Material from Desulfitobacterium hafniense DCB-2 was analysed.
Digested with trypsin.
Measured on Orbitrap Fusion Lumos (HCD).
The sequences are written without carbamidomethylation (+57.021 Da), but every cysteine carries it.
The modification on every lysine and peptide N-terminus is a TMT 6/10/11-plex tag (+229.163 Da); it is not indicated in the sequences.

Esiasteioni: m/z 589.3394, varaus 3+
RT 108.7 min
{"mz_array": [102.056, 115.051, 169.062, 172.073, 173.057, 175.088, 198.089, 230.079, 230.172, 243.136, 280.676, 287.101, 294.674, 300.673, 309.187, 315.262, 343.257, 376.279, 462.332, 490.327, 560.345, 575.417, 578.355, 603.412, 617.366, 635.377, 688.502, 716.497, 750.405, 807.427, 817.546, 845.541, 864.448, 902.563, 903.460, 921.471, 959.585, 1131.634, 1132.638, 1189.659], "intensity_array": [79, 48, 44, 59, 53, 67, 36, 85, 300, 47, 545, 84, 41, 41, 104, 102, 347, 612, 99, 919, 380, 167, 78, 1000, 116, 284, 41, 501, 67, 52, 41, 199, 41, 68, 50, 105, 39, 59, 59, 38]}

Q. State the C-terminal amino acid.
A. K = lysine.

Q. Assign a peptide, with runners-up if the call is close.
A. LFILEGGGDGW(ox)K
Confidence: 90%

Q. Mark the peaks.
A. imm E 102.06; internal GG 115.05; internal GGG 172.07; internal GD 173.06; internal GGD 230.08; cleaved tag 230.17; internal LE 243.14; internal GGGD 287.10; a1 315.26; b1 343.26; y1 376.28; a2 462.33; b2 490.33; y2-H2O 560.35; a3 575.42; y2 578.36; b3 603.41; y3-H2O 617.37; y3 635.38; a4 688.50; b4 716.50; y4 750.41; y5 807.43; a5 817.55; b5 845.54; y6 864.45; b6 902.56; y7-H2O 903.46; y7 921.47; b7 959.59; b9 1131.63; b9 M+1 1132.64

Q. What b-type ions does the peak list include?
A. b1, b2, b3, b4, b5, b6, b7 and b9.

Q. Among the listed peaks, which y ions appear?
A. y1, y2, y3, y4, y5, y6 and y7.

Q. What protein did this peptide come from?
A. Rhodanese domain protein (Dhaf_3866, B8FS94), residues 140 to 151.

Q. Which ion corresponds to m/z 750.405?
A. You are looking at y4 at m/z 750.405, which corresponds to the last 4 residues (DGWK), charge 1+.